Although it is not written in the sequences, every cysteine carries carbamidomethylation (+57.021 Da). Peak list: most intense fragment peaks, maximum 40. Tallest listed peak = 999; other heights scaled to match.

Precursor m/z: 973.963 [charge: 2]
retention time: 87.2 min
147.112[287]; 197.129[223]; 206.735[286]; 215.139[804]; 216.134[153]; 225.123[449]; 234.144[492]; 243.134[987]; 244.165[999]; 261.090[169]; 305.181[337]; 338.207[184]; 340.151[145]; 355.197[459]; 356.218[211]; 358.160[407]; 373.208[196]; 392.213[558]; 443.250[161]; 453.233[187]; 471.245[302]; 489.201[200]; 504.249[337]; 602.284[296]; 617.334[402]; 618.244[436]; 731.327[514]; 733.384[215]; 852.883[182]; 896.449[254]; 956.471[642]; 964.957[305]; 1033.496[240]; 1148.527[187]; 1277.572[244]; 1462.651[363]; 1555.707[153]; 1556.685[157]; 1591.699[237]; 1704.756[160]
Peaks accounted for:
y1	147.112
y2	234.144
y3	305.181
y4	392.213
y7	733.384
y8	896.449
y9	1033.496
y10	1148.527
y11	1277.572
y13	1462.651
y14	1591.699
y15	1704.756
y15 2+	852.883
b2	243.134
b3	356.218
b13	1555.707
y2-H2O	216.134
b2-H2O	225.123
b3-H2O	338.207
a2	215.139
precursor-H2O 2+	964.957
Peptide: [+42.0106]-SLLEGQEDHYNNLSASK
Confidence in the match: 0.99
Modified residues: acetylation on the N-terminus
Theoretical neutral mass: 1945.9017 Da
Intensity explained: 52%
Bonds covered: 12 of 16
Source protein: Keratin, type I cytoskeletal 19 (KRT19, P08727)
Position in protein: 382-398
Protein's organism: Homo sapiens
Observed mass: 1945.911 Da
Order taken from the database: S1-L2, G5-Q6, N11-L13

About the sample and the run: Species: Homo sapiens. The study asks which proteins and pathways depend on ARID1A status in ovarian clear cell carcinoma cell lines. ARID1A wild-type OVCA429 cells with or without CRISPR knockout of ARID1A, and ARID1A-mutant OVISE cells with or without doxycycline-induced wild-type ARID1A expression, were compared by label-free proteomics in biological triplicates. Recorded for this sample: strain: OVISE; material: cultured cells; genotype: ARID1A mutant with tet-inducible wild-type ARID1A; treatment: doxycycline (ARID1A induction); dose: 1 µg/ml; time: 96 h; medium: RPMI 1640 with 10% fetal calf serum. Proteins were subjected to digestion with trypsin. Which fragmentation method? HCD.